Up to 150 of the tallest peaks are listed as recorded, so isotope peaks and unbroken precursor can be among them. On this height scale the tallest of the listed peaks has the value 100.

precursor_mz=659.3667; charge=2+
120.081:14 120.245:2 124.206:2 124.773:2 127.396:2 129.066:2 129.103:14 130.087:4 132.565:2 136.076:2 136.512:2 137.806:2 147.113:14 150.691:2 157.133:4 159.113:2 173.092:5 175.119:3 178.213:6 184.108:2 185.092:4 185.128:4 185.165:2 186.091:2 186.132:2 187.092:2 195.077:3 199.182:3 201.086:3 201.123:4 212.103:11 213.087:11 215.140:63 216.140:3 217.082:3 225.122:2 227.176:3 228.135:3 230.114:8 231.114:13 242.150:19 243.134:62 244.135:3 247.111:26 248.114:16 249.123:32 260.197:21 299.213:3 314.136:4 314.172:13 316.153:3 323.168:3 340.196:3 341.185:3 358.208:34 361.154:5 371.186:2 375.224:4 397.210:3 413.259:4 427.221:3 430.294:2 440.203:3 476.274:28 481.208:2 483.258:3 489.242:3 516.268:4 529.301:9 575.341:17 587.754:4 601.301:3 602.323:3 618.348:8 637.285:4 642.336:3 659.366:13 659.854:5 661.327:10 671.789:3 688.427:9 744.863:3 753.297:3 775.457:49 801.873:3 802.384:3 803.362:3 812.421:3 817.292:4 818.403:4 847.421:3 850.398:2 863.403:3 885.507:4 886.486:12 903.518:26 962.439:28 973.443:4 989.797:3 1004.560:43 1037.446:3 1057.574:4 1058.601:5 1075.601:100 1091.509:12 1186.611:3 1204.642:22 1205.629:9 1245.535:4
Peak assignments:
147.113 y1+
260.197 y2+
375.224 y3+
476.274 y4+
575.341 y5+
688.427 y6+
775.457 y7+
903.518 y8+
1004.560 y9+
1075.601 y10+
1204.642 y11+
243.134 b2+
314.172 b3+
129.103 y1-H2O+
130.087 y1-NH3+
885.507 y8-H2O+
886.486 y8-NH3+
529.301 y10-H2O++
225.122 b2-H2O+
397.210 b4-H2O+
215.140 a2+
659.366 parent++
173.092 int AT
201.086 int EA
201.123 int SL
212.103 int TQ-H2O
217.082 int TD
230.114 int TQ
316.153 int VTD
244.135 b2+ isotope
What it could be:
* IEATQSLVTDIK 0.99
Molecular formula: C57H100N14O21; Share of listed intensity explained: 57%; Backbone bonds with an ion: 11 of 11; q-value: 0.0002; Observed mass: 1316.719 Da; Residues whose order the peaks leave open: none

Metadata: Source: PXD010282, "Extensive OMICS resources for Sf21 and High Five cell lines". Organisms in this study: Spodoptera frugiperda and Trichoplusia ni. Recorded for this sample: strain: High Five; material: cells; extract: tryptic peptides, high pH reversed-phase prefractionated; method: MaxQuant Andromeda peak list, HCD FTMS. Enzyme: trypsin. Fragment m/z values are singly charged equivalents where a charge could be assigned, and as recorded otherwise.